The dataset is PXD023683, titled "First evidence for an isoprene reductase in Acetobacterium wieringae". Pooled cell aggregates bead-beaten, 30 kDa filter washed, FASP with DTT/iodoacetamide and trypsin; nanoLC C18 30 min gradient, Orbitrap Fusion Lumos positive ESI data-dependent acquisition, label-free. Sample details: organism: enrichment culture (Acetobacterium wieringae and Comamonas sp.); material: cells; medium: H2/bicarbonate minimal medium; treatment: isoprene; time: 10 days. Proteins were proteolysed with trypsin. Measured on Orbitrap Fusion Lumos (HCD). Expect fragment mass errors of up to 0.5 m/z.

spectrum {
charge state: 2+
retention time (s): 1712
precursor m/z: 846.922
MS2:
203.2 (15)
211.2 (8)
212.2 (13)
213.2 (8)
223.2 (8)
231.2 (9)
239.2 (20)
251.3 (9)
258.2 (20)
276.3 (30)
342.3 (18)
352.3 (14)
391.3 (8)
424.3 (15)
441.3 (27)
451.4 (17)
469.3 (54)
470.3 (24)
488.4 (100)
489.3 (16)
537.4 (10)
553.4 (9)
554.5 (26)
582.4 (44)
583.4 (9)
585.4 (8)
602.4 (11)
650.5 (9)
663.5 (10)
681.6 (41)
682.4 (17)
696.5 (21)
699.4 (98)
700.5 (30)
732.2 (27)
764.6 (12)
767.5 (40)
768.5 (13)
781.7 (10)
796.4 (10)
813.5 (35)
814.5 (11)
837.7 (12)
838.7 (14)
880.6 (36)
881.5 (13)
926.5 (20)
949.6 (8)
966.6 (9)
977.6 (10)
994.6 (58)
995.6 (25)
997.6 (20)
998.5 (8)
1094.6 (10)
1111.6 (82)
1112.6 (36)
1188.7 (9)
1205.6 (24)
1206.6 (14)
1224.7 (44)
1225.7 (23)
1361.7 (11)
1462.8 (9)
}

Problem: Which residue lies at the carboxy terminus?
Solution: K, lysine.

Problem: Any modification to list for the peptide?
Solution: None to report.

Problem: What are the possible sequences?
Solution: MVTHINALNPNPDEK
Probability: 99%

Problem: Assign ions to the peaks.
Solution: 203.2 a2, 231.2 b2, 258.2 y2-H2O, 276.3 y2, 391.3 y3, 441.3 a4, 451.4 b4-H2O, 469.3 b4, 488.4 y4, 489.3 y4 M+1, 554.5 a5, 582.4 b5, 583.4 b5 M+1, 585.4 y5-NH3, 602.4 y5, 681.6 y12++, 696.5 b6, 699.4 y6, 700.5 y6 M+1, 732.2 y13++, 767.5 b7, 768.5 b7 M+1, 781.7 y14++, 796.4 y7-NH3, 813.5 y7, 814.5 y7 M+1, 880.6 b8, 881.5 b8 M+1, 926.5 y8, 966.6 a9, 977.6 b9-NH3, 994.6 b9, 995.6 b9 M+1, 997.6 y9, 998.5 y9 M+1, 1094.6 y10-NH3, 1111.6 y10, 1112.6 y10 M+1, 1188.7 b11-NH3, 1205.6 b11, 1206.6 b11 M+1, 1224.7 y11, 1225.7 y11 M+1, 1361.7 y12, 1462.8 y13